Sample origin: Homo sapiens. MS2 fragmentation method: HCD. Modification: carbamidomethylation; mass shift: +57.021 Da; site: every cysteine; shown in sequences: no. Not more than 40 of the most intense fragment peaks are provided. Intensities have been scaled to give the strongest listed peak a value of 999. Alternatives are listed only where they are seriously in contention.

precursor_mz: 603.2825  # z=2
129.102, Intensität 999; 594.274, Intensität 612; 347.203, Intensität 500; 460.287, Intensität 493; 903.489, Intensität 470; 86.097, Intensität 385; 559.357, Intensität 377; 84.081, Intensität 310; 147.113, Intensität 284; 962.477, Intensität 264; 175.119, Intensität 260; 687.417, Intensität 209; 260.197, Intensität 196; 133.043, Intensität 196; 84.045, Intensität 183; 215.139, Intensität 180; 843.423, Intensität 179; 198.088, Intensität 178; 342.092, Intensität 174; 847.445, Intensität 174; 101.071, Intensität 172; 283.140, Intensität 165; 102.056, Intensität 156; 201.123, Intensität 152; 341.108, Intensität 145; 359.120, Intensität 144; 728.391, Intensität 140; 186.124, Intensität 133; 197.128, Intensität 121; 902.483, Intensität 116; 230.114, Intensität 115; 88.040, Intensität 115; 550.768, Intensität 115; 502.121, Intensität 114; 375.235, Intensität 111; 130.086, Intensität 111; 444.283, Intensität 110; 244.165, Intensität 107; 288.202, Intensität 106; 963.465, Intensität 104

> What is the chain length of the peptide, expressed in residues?
A total of 10 residues.

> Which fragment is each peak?
y1 at 175.119; y3 at 347.203; y4 at 460.287; y5 at 559.357; y6 at 687.417; y7 at 847.445; y8 at 962.477; b3 at 359.120; b3-18 at 341.108; b3-17 at 342.092; b4-17 at 502.121; a1 at 101.071; p-18(2+) at 594.274; int IT-18 at 197.128; int IT at 215.139; imm Q-17 at 84.045; imm L/I at 86.097; imm D at 88.040; imm C(cam) at 133.043

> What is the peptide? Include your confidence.
QDDCQVITAR (0.99)

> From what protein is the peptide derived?
Vacuolar protein sorting-associated protein 51 homolog (VPS51, Q9UID3), residues 223 to 232.